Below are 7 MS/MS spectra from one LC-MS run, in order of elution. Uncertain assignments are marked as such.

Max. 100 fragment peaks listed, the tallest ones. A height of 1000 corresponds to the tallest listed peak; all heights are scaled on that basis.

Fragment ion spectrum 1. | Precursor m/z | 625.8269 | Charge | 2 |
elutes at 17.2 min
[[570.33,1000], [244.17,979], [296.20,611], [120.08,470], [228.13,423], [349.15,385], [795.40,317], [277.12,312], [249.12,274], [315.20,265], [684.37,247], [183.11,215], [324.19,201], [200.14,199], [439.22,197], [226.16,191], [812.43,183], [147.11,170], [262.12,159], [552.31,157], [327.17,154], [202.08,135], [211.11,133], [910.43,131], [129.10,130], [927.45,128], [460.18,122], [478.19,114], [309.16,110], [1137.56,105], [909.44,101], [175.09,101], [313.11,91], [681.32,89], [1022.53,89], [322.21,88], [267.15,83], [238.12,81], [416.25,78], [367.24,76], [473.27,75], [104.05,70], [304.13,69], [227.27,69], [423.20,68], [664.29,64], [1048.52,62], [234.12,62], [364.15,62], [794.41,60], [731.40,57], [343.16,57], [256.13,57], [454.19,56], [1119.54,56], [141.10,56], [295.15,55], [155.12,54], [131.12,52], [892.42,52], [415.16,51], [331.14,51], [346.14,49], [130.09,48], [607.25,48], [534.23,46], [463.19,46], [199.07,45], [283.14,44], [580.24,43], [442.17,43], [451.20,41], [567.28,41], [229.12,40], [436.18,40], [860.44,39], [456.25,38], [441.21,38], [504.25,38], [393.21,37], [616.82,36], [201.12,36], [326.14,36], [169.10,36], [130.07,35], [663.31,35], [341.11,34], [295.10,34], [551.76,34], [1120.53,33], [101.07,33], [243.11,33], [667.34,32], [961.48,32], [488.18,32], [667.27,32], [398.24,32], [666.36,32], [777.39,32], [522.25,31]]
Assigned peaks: [(570.33, "y6"), (244.17, "y2"), (296.20, "a3"), (795.40, "y8-NH3"), (315.20, "y3"), (684.37, "y7"), (183.11, "a2"), (324.19, "b3"), (439.22, "b4"), (226.16, "y2-H2O"), (812.43, "y8"), (147.11, "y1"), (552.31, "y6-H2O"), (327.17, "PGTA internal"), (211.11, "b2"), (910.43, "y9-NH3"), (129.10, "y1-H2O"), (927.45, "y9"), (1137.56, "y11"), (909.44, "y9-H2O"), (681.32, "b6"), (1022.53, "y10-H2O"), (238.12, "PGT-H2O internal"), (416.25, "y4"), (473.27, "y5"), (664.29, "b6-NH3"), (794.41, "y8-H2O"), (256.13, "PGT internal"), (454.19, "N[Ammonia-loss]IDQ internal"), (1119.54, "y11-H2O"), (141.10, "AP-CO internal"), (130.09, "y1-NH3"), (567.28, "b5"), (229.12, "ID internal"), (456.25, "y5-NH3"), (616.82, "precursor-H2O++"), (201.12, "ID-CO internal"), (326.14, "N[Ammonia-loss]ID internal"), (169.10, "AP internal"), (663.31, "b6-H2O"), (1120.53, "y11-NH3"), (101.07, "immonium Q"), (243.11, "QN internal"), (667.34, "y7-NH3"), (398.24, "y4-H2O"), (666.36, "y7-H2O")]
Suggested sequence: LN[Ammonia-loss]IDQNPGTAPK
Match probability: 0.30
Alternatives: -
Observed mass: 1249.639 Da

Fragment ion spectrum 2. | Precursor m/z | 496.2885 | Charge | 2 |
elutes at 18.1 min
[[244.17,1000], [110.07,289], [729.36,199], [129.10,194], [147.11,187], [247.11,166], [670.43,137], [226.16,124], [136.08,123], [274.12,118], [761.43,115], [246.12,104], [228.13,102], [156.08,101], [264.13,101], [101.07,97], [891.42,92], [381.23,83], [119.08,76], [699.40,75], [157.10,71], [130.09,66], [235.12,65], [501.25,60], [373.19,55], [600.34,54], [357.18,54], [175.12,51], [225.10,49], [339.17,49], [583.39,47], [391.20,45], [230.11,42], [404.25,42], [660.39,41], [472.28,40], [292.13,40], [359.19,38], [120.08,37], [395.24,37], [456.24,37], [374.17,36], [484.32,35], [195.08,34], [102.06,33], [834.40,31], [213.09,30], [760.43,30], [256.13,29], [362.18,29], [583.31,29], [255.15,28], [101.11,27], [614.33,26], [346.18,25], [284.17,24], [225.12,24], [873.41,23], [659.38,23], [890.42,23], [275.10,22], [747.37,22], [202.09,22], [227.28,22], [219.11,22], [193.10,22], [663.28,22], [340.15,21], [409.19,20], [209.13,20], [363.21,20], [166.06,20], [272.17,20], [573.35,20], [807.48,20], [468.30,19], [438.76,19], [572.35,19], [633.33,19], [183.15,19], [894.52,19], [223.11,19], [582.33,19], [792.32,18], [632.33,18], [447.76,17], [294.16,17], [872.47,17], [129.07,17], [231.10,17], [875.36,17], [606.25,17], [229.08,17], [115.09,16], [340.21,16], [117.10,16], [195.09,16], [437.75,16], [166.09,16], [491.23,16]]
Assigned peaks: [(110.07, "immonium H"), (670.43, "y6"), (157.10, "a2"), (175.12, "y1"), (583.39, "y5"), (404.25, "y7++"), (395.24, "y7-H2O++"), (484.32, "y4"), (255.15, "y2-NH3"), (272.17, "y2"), (807.48, "y7"), (438.76, "y8-H2O++"), (894.52, "y8"), (447.76, "y8++"), (294.16, "a3")]
Suggested sequence: PSHSVIVPR
Match probability: 0.90
Alternatives: -
Cleavages seen: 7 of 8; Observed mass: 990.562 Da

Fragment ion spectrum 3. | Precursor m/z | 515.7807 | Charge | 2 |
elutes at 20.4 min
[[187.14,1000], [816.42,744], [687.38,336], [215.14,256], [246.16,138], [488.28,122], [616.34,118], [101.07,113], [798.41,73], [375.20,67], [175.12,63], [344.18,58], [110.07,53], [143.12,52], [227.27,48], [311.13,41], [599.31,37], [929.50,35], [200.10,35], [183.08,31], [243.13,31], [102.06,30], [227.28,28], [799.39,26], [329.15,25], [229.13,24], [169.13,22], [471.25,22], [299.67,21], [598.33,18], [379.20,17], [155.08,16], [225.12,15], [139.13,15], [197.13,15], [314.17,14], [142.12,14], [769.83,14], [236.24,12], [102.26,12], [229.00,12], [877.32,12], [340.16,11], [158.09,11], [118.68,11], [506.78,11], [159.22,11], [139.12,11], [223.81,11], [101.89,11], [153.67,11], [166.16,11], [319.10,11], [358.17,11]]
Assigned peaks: [(187.14, "a2"), (816.42, "y7"), (687.38, "y6"), (215.14, "b2"), (246.16, "y2"), (488.28, "y4"), (616.34, "y5"), (101.07, "immonium Q"), (798.41, "y7-H2O"), (375.20, "y3"), (175.12, "y1"), (344.18, "b3"), (311.13, "EAQ-H2O internal"), (599.31, "y5-NH3"), (929.50, "y8"), (200.10, "AQ internal"), (243.13, "LE internal"), (102.06, "immonium E"), (799.39, "y7-NH3"), (329.15, "EAQ internal"), (229.13, "y2-NH3"), (471.25, "y4-NH3"), (299.67, "y5-H2O++"), (598.33, "y5-H2O"), (225.12, "LE-H2O internal"), (197.13, "b2-H2O"), (314.17, "LEA internal"), (158.09, "y1-NH3"), (506.78, "precursor-H2O++"), (358.17, "y3-NH3")]
Suggested sequence: TLEAQLEAR
Match probability: 0.99
Alternatives: -
Cleavages seen: 8 of 8; Observed mass: 1029.547 Da

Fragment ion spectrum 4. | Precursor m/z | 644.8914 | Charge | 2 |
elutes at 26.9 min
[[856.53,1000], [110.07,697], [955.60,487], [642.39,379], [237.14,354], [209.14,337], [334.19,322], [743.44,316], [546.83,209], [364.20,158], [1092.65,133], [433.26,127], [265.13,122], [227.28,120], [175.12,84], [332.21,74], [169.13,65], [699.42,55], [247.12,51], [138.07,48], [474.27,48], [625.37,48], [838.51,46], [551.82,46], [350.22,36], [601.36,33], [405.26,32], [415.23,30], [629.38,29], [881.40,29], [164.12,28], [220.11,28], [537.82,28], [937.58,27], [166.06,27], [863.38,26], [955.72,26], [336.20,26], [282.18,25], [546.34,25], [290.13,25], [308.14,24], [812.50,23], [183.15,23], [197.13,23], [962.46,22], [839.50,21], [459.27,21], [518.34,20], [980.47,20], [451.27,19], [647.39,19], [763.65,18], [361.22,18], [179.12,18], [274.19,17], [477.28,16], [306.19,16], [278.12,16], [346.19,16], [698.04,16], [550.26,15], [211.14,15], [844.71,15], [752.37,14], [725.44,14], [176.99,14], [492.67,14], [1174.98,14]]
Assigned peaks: [(856.53, "y8"), (110.07, "immonium H"), (955.60, "y9"), (642.39, "y6"), (237.14, "VH internal"), (209.14, "VH-CO internal"), (334.19, "b3"), (743.44, "y7"), (546.83, "y10++"), (1092.65, "y10"), (433.26, "b4"), (175.12, "y1"), (169.13, "a2"), (625.37, "y6-NH3"), (838.51, "y8-H2O"), (350.22, "HVL internal"), (405.26, "a4"), (415.23, "y4-NH3"), (629.38, "b6-H2O"), (537.82, "y10-H2O++"), (937.58, "y9-H2O"), (336.20, "VHV internal"), (282.18, "PIA internal"), (546.34, "b5"), (183.15, "PI-CO internal"), (197.13, "b2"), (518.34, "a5"), (451.27, "HVLT internal"), (647.39, "b6"), (361.22, "y3"), (179.12, "b2-H2O"), (274.19, "y2"), (306.19, "a3"), (211.14, "PI internal"), (725.44, "y7-H2O")]
Suggested sequence: PVHVLTPIASVR
Match probability: 0.99
Alternatives: -
Cleavages seen: 8 of 11; Observed mass: 1287.768 Da

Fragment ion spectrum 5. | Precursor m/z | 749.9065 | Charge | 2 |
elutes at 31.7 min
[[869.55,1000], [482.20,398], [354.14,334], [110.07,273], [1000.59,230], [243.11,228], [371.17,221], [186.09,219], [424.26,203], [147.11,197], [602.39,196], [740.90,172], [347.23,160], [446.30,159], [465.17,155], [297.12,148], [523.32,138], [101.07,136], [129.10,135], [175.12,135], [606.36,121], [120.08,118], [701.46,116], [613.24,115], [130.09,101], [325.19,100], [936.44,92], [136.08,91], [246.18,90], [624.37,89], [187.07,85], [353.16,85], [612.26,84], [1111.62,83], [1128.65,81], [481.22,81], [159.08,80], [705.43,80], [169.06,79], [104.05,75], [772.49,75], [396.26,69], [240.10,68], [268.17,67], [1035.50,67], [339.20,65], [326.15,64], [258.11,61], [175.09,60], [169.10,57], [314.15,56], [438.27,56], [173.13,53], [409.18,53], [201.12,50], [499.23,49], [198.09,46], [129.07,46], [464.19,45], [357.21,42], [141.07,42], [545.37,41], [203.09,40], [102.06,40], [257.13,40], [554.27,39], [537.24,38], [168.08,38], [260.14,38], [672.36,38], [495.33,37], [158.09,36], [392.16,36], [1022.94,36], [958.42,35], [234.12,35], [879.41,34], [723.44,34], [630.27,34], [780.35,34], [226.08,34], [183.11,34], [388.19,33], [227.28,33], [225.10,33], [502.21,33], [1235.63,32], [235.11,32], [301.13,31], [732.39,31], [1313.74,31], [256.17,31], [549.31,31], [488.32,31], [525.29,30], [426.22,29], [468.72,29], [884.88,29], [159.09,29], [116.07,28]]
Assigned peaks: [(869.55, "y9"), (482.20, "b5-NH3"), (354.14, "b4-NH3"), (1000.59, "y10"), (243.11, "b3"), (371.17, "b4"), (186.09, "b2"), (424.26, "PAVGV internal"), (147.11, "y1"), (602.39, "y6"), (740.90, "precursor-H2O++"), (347.23, "y3"), (446.30, "y4"), (523.32, "PAVGVV internal"), (101.07, "a1"), (129.10, "y1-H2O"), (701.46, "y7"), (613.24, "b6-NH3"), (130.09, "y1-NH3"), (325.19, "PAVG internal"), (936.44, "b10-H2O"), (246.18, "y2"), (353.16, "b4-H2O"), (612.26, "b6-H2O"), (1111.62, "y11-NH3"), (1128.65, "y11"), (481.22, "b5-H2O"), (169.06, "b2-NH3"), (104.05, "immonium M"), (772.49, "y8"), (268.17, "PAV internal"), (1035.50, "b11-H2O"), (169.10, "PA internal"), (314.15, "GQQ internal"), (173.13, "VT-CO internal"), (201.12, "VT internal"), (499.23, "b5"), (357.21, "GVVT internal"), (545.37, "y5"), (257.13, "QQ internal"), (168.08, "b2-H2O"), (158.09, "a2"), (879.41, "b9-H2O"), (630.27, "b6"), (780.35, "b8-H2O"), (226.08, "b3-NH3"), (183.11, "VT-H2O internal"), (225.10, "b3-H2O"), (1235.63, "b13-H2O"), (1313.74, "y13"), (256.17, "VGV internal")]
Suggested sequence: QGGQQMPAVGVVTVK
Match probability: 0.99
Alternatives: -
Cleavages seen: 13 of 14; Observed mass: 1497.798 Da

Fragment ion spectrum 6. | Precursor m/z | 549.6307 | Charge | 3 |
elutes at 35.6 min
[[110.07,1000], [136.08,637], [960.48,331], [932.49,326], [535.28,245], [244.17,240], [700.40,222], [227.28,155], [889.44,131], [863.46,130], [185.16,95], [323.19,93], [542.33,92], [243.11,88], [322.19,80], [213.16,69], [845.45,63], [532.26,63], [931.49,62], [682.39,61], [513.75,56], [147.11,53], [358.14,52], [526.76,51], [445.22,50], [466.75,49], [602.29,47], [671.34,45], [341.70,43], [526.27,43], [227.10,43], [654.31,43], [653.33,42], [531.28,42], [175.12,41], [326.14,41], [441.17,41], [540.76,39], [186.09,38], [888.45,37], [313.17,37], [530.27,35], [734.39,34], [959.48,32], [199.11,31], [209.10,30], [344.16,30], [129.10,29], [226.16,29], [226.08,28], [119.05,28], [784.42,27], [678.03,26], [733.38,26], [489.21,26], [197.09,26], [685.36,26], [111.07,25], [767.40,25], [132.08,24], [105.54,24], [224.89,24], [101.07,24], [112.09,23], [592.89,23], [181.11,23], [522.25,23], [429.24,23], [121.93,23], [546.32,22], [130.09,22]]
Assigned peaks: [(136.08, "immonium Y"), (244.17, "y2"), (700.40, "y7"), (863.46, "y8"), (185.16, "a2"), (542.33, "y5"), (213.16, "b2"), (845.45, "y8-H2O"), (682.39, "y7-H2O"), (147.11, "y1"), (358.14, "NQD internal"), (671.34, "b6"), (341.70, "y7-H2O++"), (654.31, "b6-NH3"), (653.33, "b6-H2O"), (344.16, "GTGQ internal"), (129.10, "y1-H2O"), (226.16, "y2-H2O"), (784.42, "b7"), (767.40, "y14++"), (101.07, "immonium Q"), (130.09, "y1-NH3")]
Suggested sequence: LVNQDTLYGTGQLPK
Match probability: 0.99
Alternatives: -
Cleavages seen: 8 of 14; Observed mass: 1645.870 Da

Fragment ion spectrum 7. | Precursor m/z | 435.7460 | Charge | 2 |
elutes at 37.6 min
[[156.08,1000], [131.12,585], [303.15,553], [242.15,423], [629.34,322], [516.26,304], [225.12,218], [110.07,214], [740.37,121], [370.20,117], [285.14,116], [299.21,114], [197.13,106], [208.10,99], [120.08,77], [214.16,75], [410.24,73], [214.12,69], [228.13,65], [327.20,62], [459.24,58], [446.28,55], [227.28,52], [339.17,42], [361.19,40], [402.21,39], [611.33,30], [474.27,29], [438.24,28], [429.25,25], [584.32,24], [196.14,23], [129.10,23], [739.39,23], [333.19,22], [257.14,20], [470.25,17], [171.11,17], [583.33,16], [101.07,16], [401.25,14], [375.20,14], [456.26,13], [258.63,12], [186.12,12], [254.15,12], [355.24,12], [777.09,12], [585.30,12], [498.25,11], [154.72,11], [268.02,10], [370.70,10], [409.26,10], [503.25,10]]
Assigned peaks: [(156.08, "y1"), (303.15, "y2"), (242.15, "b2"), (629.34, "y6"), (516.26, "y5"), (225.12, "b2-NH3"), (110.07, "immonium H"), (740.37, "y7-NH3"), (285.14, "y2-H2O"), (120.08, "immonium F"), (214.16, "a2"), (214.12, "GGV internal"), (228.13, "LGG internal"), (327.20, "LGGV internal"), (459.24, "y4"), (361.19, "GGVF internal"), (402.21, "y3"), (171.11, "LG internal"), (101.07, "immonium Q"), (258.63, "y5++"), (355.24, "b3")]
Suggested sequence: LQLGGVFH
Match probability: 0.99
Alternatives: -
Cleavages seen: 6 of 7; Observed mass: 869.477 Da

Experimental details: The peptides result from digestion with trypsin. MS2 fragmentation method: HCD.